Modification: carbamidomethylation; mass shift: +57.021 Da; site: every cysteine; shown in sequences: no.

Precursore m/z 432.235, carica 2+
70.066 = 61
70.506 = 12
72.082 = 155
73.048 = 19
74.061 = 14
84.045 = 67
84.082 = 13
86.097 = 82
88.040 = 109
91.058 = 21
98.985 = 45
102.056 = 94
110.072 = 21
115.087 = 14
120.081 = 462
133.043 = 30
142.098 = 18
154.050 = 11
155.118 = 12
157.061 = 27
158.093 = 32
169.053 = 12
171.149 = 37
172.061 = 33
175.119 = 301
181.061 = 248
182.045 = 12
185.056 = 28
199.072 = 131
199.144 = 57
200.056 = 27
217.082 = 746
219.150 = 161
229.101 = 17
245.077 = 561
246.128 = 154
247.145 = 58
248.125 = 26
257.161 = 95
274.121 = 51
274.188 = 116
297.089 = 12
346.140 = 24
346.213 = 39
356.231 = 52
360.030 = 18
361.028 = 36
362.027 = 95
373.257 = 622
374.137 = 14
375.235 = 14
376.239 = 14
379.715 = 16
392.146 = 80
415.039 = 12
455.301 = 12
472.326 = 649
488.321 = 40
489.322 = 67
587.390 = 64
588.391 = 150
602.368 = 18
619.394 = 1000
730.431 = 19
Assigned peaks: 175.119 (y1 +R); 274.188 (y2 +V); 373.257 (y3 +V); 472.326 (y4 +V); 619.394 (y5 +F); 245.077 (b2 +DE); 392.146 (b3 +F); 158.093 (y1-NH3); 257.161 (y2-NH3); 356.231 (y3-NH3); 455.301 (y4-NH3); 602.368 (y5-NH3); 730.431 (y6-H2O); 374.137 (b3-H2O); 88.040 (a1); 217.082 (a2); 171.149 (internal-VV-CO); 199.144 (internal-VV); 219.150 (internal-FV-CO); 247.145 (internal-FV); 346.213 (internal-FVV); 72.082 (Imm-V); 84.045 (Imm-E-H2O); 102.056 (Imm-E); 120.081 (Imm-F)
Putative IDs: {"DEFVVVR": 0.99}
PTMs: none
Molecular formula: C39H62N10O12
Monoisotopic mass: 862.4549 Da
Matched intensity: 77%
Backbone bonds with an ion: 5 of 6
Residues whose order the peaks leave open: D1-E2

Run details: The sample material stems from Enterobacter cloacae. Sample details: strain: ATCC 23355; material: cell lysate; extract: streptavidin enrichment of click-labelled proteins. Digest: trypsin. Note that the instrument was Q Exactive Plus. Where isotope peaks gave a fragment's charge, it was converted to its singly charged m/z.